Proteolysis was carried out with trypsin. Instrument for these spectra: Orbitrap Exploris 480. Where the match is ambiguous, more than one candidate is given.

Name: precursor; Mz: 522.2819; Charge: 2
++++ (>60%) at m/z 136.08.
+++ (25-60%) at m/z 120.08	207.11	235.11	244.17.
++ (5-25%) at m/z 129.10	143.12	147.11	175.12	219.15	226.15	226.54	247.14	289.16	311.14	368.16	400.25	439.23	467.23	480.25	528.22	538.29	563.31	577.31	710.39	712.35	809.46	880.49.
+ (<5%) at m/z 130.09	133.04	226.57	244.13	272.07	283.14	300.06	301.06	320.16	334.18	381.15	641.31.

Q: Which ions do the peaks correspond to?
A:
* 136.08 = imm. Y
* 244.17 = y2
* 207.11 = a2
* 235.11 = b2
* 120.08 = imm. F
* 129.10 = y1-H2O
* 710.39 = y6
* 809.46 = y7
* 368.16 = internal FYG
* 467.23 = internal VFYG
* 563.31 = y5
* 226.15 = y2-H2O
* 147.11 = y1
* 219.15 = internal VF-CO
* 880.49 = y8
* 247.14 = internal VF
* 400.25 = y4
* 311.14 = internal FY
* 334.18 = b3
* 130.09 = y1-NH3
* 283.14 = internal FY-CO
* 320.16 = internal YGV

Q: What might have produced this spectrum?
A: {"YAVFYGVPK": 0.99}

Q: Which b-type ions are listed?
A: b2 and b3.

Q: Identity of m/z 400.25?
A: m/z 400.25 represents y4, namely the last 4 residues (GVPK), charge 1+.

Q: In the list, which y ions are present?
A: y1, y2, y4, y5, y6, y7 and y8.